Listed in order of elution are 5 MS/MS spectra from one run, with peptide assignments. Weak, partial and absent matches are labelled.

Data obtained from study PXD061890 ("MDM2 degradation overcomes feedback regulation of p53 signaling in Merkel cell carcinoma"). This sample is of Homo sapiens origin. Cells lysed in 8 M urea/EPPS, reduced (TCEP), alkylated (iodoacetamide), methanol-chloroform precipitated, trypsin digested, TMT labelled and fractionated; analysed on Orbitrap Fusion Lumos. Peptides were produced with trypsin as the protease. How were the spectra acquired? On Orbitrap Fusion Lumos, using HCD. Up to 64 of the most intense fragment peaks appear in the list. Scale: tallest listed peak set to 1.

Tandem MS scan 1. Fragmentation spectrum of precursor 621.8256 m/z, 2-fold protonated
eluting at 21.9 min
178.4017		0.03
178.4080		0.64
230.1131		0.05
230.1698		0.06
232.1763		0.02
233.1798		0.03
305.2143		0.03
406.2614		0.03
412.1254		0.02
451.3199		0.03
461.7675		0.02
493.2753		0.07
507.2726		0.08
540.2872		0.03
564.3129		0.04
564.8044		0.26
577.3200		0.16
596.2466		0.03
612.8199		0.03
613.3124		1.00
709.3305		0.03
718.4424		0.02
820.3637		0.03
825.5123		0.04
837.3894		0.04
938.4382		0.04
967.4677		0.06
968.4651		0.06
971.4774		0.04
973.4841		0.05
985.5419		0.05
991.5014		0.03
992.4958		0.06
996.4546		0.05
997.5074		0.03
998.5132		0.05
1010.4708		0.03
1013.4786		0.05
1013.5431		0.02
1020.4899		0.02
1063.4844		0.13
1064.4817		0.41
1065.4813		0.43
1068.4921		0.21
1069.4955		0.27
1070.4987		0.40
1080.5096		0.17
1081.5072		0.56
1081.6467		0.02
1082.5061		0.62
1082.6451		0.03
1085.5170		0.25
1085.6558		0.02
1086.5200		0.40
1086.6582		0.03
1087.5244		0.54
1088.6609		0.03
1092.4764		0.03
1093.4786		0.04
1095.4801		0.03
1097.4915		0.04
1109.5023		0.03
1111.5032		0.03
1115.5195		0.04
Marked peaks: none made
Peptide call: no peptide assigned

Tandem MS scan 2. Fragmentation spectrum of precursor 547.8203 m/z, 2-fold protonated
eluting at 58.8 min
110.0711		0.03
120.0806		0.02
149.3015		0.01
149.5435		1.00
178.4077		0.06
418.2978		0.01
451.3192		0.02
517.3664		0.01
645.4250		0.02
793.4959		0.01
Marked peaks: none made
Peptide call: none found

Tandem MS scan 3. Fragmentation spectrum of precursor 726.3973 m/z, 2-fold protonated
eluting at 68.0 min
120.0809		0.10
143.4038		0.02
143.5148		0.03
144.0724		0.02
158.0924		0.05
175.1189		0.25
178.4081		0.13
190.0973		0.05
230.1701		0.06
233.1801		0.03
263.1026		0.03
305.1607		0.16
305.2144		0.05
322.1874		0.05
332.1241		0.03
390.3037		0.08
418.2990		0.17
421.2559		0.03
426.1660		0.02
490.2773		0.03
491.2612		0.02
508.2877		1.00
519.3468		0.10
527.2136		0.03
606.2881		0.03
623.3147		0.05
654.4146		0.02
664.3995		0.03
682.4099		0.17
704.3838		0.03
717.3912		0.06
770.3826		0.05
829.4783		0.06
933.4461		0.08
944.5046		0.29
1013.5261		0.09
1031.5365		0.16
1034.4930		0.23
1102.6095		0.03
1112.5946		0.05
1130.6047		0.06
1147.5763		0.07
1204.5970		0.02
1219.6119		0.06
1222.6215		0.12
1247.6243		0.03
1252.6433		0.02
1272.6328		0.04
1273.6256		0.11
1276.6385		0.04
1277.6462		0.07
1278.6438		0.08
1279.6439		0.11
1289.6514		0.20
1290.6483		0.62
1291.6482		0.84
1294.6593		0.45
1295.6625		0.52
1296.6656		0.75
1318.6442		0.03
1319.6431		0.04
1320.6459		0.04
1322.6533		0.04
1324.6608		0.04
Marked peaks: none made
Peptide call: unassigned

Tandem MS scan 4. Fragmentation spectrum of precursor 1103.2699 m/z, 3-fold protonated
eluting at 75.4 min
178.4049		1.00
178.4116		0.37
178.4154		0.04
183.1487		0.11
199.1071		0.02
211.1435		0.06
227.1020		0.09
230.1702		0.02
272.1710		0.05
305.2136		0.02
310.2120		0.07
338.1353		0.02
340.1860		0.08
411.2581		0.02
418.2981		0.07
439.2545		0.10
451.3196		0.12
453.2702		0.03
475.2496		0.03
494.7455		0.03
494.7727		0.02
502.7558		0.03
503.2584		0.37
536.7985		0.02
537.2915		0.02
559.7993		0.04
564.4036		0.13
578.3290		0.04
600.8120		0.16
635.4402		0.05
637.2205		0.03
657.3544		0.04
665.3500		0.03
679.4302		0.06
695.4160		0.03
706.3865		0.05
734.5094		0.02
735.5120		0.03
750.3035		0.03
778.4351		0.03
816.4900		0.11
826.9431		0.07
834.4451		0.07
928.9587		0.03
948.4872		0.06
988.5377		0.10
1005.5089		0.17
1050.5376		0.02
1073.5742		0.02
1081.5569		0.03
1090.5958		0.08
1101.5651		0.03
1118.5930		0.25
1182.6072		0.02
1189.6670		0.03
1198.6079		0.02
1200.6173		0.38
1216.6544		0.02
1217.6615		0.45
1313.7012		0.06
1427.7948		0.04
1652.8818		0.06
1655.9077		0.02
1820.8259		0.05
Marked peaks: none made
Peptide call: unidentified

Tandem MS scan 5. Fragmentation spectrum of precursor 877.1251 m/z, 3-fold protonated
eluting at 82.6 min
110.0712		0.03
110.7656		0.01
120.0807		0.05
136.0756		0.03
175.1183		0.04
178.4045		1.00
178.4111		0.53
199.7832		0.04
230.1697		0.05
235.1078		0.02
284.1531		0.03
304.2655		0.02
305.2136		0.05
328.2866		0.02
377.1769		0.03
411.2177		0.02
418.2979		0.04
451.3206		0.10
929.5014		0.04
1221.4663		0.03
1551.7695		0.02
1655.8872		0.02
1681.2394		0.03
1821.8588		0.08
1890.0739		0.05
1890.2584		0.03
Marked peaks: none made
Peptide call: unassigned